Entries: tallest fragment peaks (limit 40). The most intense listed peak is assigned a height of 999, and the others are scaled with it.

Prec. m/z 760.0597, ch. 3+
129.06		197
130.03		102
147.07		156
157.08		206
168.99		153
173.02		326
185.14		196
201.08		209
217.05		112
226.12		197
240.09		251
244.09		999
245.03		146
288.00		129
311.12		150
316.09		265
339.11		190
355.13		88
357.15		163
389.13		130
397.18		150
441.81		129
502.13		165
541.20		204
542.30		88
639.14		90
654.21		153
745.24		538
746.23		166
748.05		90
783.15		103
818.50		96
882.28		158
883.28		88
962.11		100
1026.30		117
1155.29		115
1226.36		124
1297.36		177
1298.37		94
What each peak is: 129.06 = y1-H2O+ | 147.07 = y1+ | 157.08 = a2+ | 185.14 = b2+ | 201.08 = b4++ | 244.09 = a3+ | 397.18 = y3+ | 441.81 = b9++ | 541.20 = y5+ | 542.30 = y5+ isotope | 654.21 = y6+ | 783.15 = y7+ | 818.50 = y16++ | 882.28 = b9+ | 883.28 = b9+ isotope | 1026.30 = y9+ | 1155.29 = y10+ | 1226.36 = y11+ | 1297.36 = y12+ | 1298.37 = y12+ isotope
Matches:
* LASEAK[+43.0058]PAAVAAENEEIGSHIK | 70%

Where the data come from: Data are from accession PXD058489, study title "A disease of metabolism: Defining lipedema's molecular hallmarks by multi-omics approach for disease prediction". This sample is of Homo sapiens origin. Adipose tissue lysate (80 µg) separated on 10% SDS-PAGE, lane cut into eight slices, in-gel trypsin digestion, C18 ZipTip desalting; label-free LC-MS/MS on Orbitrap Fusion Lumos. Protein cleavage by trypsin. Instrument used: Orbitrap Fusion Lumos. Fragment tolerance: 0.5 m/z.